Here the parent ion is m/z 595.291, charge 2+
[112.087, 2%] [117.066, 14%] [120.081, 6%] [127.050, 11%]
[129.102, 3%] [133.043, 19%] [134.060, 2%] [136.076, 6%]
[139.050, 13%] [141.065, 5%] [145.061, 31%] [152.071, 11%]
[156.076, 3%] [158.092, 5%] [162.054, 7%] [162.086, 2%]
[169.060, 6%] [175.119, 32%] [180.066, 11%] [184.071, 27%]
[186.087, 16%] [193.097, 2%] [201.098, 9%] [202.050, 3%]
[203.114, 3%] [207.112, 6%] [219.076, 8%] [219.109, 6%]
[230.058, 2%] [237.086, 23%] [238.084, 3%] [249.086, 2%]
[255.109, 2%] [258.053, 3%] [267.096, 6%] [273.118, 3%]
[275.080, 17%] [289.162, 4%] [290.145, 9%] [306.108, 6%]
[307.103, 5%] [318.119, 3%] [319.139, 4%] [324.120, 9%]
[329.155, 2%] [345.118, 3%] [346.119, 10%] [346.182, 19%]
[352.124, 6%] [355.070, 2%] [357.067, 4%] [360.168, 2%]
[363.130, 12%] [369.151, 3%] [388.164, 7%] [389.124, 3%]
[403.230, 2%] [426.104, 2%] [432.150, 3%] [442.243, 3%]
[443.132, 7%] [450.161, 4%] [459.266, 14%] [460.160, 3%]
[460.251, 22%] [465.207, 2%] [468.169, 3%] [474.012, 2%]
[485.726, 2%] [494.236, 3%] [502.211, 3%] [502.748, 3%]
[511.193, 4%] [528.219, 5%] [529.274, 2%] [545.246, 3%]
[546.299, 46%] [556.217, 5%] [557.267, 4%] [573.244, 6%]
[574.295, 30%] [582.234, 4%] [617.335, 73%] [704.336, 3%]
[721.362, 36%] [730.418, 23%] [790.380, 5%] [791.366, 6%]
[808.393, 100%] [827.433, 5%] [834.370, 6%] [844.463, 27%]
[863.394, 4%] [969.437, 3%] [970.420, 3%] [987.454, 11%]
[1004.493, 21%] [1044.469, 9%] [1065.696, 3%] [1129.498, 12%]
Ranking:
  ANC[+57.0215]NLASLGNR (confidence 99%)
Mods: carbamidomethylation on C3
Explained intensity: 38%
Cleavages seen: 9 of 10
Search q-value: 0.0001
Observed mass: 1188.567 Da
Residues the ladder does not order: A1-N2
Peak identities:
112.087,imm(R-NH3)
133.043,imm(C(cam))
158.092,a2
169.060,b2-NH3
175.119,y1
186.087,b2
289.162,y2
318.119,a3
329.155,y3-NH3
346.119,b3
346.182,y3
388.164,internal-C[+57.0215]NL
389.124,internal-NC[+57.0215]N
442.243,y4-NH3
443.132,b4-NH3
459.266,y4
460.160,b4
494.236,y9-NH3++
502.748,y9++
529.274,y5-NH3
545.246,a5
546.299,y5
556.217,b5-NH3
573.244,b5
617.335,y6
730.418,y7
827.433,y8-NH3
844.463,y8
1004.493,y9

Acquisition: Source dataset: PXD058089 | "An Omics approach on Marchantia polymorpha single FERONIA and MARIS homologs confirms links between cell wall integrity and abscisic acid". Taxon: Marchantia polymorpha. Recorded for this sample: run type: fraction series; material: thallus with rhizoids; pooled conditions: Tak-1, Tak-2, Mpfer-1, Mpmri-1; extract: strong cation exchange fractionation; fraction: SCX fraction 7. The proteins had been digested by trypsin. Fragment spectra were generated by HCD and measured on Q Exactive Plus.